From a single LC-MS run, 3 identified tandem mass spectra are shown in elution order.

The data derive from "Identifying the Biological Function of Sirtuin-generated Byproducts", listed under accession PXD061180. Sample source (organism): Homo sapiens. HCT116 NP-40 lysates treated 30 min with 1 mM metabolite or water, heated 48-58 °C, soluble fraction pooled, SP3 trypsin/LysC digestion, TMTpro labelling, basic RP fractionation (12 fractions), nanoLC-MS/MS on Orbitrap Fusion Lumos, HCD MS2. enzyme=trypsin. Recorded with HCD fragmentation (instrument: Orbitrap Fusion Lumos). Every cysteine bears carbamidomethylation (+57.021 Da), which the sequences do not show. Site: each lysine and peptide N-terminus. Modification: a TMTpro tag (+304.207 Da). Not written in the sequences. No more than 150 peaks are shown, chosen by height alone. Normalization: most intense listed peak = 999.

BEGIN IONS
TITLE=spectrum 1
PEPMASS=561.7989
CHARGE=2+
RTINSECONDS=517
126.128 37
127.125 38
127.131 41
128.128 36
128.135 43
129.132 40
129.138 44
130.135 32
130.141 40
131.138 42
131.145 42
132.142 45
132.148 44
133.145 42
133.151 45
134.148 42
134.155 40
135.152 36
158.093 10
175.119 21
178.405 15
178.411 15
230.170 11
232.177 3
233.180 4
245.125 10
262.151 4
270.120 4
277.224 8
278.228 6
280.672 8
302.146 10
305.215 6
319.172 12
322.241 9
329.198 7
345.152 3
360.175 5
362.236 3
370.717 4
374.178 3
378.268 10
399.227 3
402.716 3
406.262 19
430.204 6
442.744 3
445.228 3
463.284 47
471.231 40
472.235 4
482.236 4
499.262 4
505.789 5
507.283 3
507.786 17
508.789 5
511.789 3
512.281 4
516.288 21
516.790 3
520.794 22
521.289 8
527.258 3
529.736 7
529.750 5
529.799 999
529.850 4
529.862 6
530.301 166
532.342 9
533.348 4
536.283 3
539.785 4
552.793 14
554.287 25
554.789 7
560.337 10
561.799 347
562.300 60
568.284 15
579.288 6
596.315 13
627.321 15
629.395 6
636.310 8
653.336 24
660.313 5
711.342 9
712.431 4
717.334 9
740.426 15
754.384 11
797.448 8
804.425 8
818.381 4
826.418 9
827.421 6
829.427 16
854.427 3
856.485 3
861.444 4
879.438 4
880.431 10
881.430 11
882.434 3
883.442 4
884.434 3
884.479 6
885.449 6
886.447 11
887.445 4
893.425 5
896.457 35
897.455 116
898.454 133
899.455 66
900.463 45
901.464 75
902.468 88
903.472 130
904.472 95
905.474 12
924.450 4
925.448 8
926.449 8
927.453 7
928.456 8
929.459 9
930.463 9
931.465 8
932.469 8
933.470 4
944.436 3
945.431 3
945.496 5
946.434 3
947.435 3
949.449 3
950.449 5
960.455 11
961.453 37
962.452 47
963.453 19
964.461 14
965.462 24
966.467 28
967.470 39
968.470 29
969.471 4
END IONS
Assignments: [(175.12, "y1"), (262.15, "y2"), (319.17, "y3"), (660.31, "y6"), (717.33, "y7"), (406.26, "b1"), (463.28, "b2"), (804.43, "b5"), (861.44, "b6"), (158.09, "y1-NH3"), (245.13, "y2-NH3"), (302.15, "y3-NH3"), (499.26, "y5-CH4SO"), (596.32, "y6-CH4SO"), (653.34, "y7-CH4SO"), (740.43, "b5-CH4SO"), (797.45, "b6-CH4SO"), (884.48, "b7-CH4SO"), (378.27, "a1"), (532.34, "a3"), (529.80, "parent-CH4SO++"), (552.79, "parent-H2O++"), (561.80, "parent++"), (305.22, "tag ion"), (126.13, "reporter"), (127.13, "reporter"), (127.13, "reporter"), (128.13, "reporter"), (128.14, "reporter"), (129.13, "reporter"), (129.14, "reporter"), (130.14, "reporter"), (130.14, "reporter"), (131.14, "reporter"), (131.15, "reporter"), (132.14, "reporter"), (132.15, "reporter"), (133.15, "reporter"), (133.15, "reporter"), (134.15, "reporter"), (134.16, "reporter"), (135.15, "reporter"), (530.30, "parent-CH4SO++ iso1"), (533.35, "a3 iso1"), (562.30, "parent++ iso1")]
Proposed peptide: TGPPM(ox)GSR
Reliability: 0.90
Other contenders: none
Calculated mass: 1121.5824 Da
Source protein: Eukaryotic translation initiation factor 4H (EIF4H, Q15056)

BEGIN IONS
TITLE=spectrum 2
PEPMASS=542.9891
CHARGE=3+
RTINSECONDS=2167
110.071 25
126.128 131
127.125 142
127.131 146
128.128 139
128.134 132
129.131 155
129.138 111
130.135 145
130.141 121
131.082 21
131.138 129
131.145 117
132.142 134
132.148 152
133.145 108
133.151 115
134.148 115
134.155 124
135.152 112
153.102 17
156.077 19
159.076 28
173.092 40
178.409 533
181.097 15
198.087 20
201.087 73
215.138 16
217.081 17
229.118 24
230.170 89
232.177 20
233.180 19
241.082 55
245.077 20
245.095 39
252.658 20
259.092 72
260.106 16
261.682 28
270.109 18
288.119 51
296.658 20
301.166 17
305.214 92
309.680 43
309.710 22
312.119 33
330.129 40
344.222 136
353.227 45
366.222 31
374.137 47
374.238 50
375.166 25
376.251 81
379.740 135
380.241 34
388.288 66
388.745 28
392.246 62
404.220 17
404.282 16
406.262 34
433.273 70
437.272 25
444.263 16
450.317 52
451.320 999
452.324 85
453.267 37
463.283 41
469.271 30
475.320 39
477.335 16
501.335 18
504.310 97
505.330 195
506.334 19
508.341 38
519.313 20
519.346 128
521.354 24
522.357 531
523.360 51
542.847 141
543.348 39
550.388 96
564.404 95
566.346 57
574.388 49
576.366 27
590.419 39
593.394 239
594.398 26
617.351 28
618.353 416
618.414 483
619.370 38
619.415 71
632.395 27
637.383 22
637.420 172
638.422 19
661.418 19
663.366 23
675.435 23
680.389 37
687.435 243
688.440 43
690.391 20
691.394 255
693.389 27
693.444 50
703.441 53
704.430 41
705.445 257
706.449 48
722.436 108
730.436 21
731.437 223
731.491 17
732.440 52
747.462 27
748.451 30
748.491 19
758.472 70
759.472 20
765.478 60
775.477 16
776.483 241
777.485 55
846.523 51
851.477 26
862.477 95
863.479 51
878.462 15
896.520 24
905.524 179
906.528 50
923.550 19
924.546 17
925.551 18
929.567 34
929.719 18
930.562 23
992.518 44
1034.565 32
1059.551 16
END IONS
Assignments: [(451.32, "y1"), (522.36, "y2"), (261.68, "y2++"), (593.39, "y3"), (722.44, "y4"), (851.48, "y5"), (392.25, "b1"), (505.33, "b2"), (618.41, "b3"), (705.45, "b4"), (776.48, "b5"), (905.52, "b6"), (1034.57, "b7"), (576.37, "y3-NH3"), (704.43, "y4-H2O"), (992.52, "y7-NH3"), (687.44, "b4-H2O"), (758.47, "b5-H2O"), (477.34, "a2"), (590.42, "a3"), (748.49, "a5"), (131.08, "internal SA-CO"), (159.08, "internal SA"), (173.09, "internal AE-CO"), (201.09, "internal AE"), (241.08, "internal EE-H2O"), (259.09, "internal EE"), (270.11, "internal SAE-H2O"), (288.12, "internal SAE"), (312.12, "internal AEE-H2O"), (330.13, "internal AEE"), (305.21, "tag ion"), (126.13, "reporter"), (127.13, "reporter"), (127.13, "reporter"), (128.13, "reporter"), (128.13, "reporter"), (129.13, "reporter"), (129.14, "reporter"), (130.14, "reporter"), (130.14, "reporter"), (131.14, "reporter"), (131.15, "reporter"), (132.14, "reporter"), (132.15, "reporter"), (133.15, "reporter"), (133.15, "reporter"), (134.15, "reporter"), (134.16, "reporter"), (135.15, "reporter"), (452.32, "y1 iso1"), (506.33, "b2 iso1"), (523.36, "y2 iso1"), (594.40, "y3 iso1"), (619.42, "b3 iso1"), (688.44, "b4-H2O iso1"), (706.45, "b4 iso1"), (759.47, "b5-H2O iso1"), (777.49, "b5 iso1"), (906.53, "b6 iso1")]
Proposed peptide: SLLSAEEAAK
Reliability: 0.99
Other contenders: none
Calculated mass: 1625.9485 Da
Source protein: Staphylococcal nuclease domain-containing protein 1 (SND1, Q7KZF4)

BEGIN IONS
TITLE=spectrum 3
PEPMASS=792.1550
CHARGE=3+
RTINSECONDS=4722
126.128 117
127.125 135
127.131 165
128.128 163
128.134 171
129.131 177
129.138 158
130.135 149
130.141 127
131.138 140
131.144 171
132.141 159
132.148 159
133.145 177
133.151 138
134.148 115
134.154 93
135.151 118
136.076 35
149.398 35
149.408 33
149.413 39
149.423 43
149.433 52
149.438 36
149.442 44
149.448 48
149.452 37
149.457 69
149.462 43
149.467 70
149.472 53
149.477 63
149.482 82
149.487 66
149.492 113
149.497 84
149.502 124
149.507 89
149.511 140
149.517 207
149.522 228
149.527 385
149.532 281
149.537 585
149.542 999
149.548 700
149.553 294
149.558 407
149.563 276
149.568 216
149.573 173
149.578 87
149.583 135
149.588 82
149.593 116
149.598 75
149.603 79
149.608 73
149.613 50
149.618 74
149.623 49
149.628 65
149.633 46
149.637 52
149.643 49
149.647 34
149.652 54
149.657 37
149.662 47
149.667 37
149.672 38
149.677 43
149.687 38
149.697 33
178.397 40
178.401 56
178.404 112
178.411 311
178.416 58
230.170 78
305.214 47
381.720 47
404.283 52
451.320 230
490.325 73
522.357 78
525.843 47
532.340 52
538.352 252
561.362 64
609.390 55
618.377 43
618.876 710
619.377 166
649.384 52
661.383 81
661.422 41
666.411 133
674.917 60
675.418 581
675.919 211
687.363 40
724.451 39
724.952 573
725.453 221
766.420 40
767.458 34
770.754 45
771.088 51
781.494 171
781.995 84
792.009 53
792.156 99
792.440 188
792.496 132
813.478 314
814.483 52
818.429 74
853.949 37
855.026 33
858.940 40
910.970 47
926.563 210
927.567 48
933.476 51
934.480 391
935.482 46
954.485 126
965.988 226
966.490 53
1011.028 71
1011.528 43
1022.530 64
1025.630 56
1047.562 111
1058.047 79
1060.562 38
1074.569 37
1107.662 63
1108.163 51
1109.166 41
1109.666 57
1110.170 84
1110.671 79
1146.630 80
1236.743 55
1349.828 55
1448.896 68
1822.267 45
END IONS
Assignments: [(451.32, "y1"), (538.35, "y2"), (666.41, "y3"), (813.48, "y4"), (926.56, "y5"), (1025.63, "y6"), (490.33, "b3++"), (525.84, "b4++"), (561.36, "b5++"), (1236.74, "b6"), (618.88, "b6++"), (1349.83, "b7"), (675.42, "b7++"), (1448.90, "b8"), (724.95, "b8++"), (781.49, "b9++"), (855.03, "b10++"), (649.38, "y3-NH3"), (792.16, "parent+++"), (305.21, "tag ion"), (126.13, "reporter"), (127.13, "reporter"), (127.13, "reporter"), (128.13, "reporter"), (128.13, "reporter"), (129.13, "reporter"), (129.14, "reporter"), (130.14, "reporter"), (130.14, "reporter"), (131.14, "reporter"), (131.14, "reporter"), (132.14, "reporter"), (132.15, "reporter"), (133.15, "reporter"), (133.15, "reporter"), (134.15, "reporter"), (134.15, "reporter"), (135.15, "reporter"), (619.38, "b6++ iso1"), (675.92, "b7++ iso1"), (725.45, "b8++ iso1"), (782.00, "b9++ iso1"), (792.50, "parent+++ iso1"), (814.48, "y4 iso1"), (927.57, "y5 iso1")]
Proposed peptide: KLEAADLVIFQSK
Reliability: 0.99
Other contenders: none
Calculated mass: 2373.4453 Da
Source protein: Isoform 3 of NAD(P)H dehydrogenase [quinone] 1 (NQO1, P15559-3)